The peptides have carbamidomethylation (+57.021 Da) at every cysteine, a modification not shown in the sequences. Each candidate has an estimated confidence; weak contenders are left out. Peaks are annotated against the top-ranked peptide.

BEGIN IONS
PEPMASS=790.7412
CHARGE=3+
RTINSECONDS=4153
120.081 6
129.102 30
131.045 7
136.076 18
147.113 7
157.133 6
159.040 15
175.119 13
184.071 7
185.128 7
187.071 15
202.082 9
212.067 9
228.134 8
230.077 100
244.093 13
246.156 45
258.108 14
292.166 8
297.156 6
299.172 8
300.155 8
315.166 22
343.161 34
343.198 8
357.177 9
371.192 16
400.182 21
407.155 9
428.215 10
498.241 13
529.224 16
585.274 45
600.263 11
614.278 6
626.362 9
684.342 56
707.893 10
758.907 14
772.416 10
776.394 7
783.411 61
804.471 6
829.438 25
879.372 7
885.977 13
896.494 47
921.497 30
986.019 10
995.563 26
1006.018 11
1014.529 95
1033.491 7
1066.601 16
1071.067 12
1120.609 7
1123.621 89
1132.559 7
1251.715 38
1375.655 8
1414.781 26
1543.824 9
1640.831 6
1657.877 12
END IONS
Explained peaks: y_1 +R = 175.12, y_2 +A = 246.16, y_4 +HD = 498.24, y_5 +S = 585.27, y_6 +V = 684.34, y_7 +V = 783.41, y_8 +I = 896.49, y_9 +V = 995.56, y_10 +A = 1066.60, y_11 +G = 1123.62, y_12 +K = 1251.72, y_12^2+ = 626.36, y_13 +Y = 1414.78, y_13^2+ = 707.89, y_14 +E = 1543.82, y_14^2+ = 772.42, y_15 +N = 1657.88, y_15^2+ = 829.44, y_16^2+ +I = 885.98, y_17^2+ +A = 921.50, y_18^2+ +E = 986.02, y_19^2+ +G = 1014.53, y_20^2+ +L = 1071.07, b_1 +[+43.0058]-D = 159.04, b_2 +A = 230.08, b_3 +L = 343.16, b_4 +G = 400.18, b_5 +E = 529.22, b_6 +A = 600.26, b_13 = 1375.66, y_15-NH3 = 1640.83, y_19-NH3^2+ = 1006.02, b_2-H2O = 212.07, a_1 = 131.05, a_2 = 202.08, a_3 = 315.17, internal-AL-CO = 157.13, internal-AL = 185.13, internal-GE = 187.07, internal-IN = 228.13, internal-NE = 244.09, internal-GEA = 258.11, internal-YK = 292.17, internal-AIN = 299.17, internal-LGE = 300.16, internal-INE = 357.18, internal-ALGE = 371.19, internal-NEY = 407.16, internal-EAIN = 428.22, imm. Y = 136.08
Top candidate: [+43.0058]-DALGEAINEYKGAVIVVSHDAR
Estimated confidence: 99%
Alternatives: none found
Modifications: carbamylation on the N-terminus
Chemical formula: C102H164N30O35
Explained intensity: 90%
Bond coverage: 20 of 21
Protein match: ATP-binding cassette sub-family F member 1 (ABCF1, Q8NE71)
Protein positions: 779-800
Protein's organism: Homo sapiens
Order taken from the database: H19-D20

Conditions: The sample was sourced from Homo sapiens. Fragmentation mode: HCD.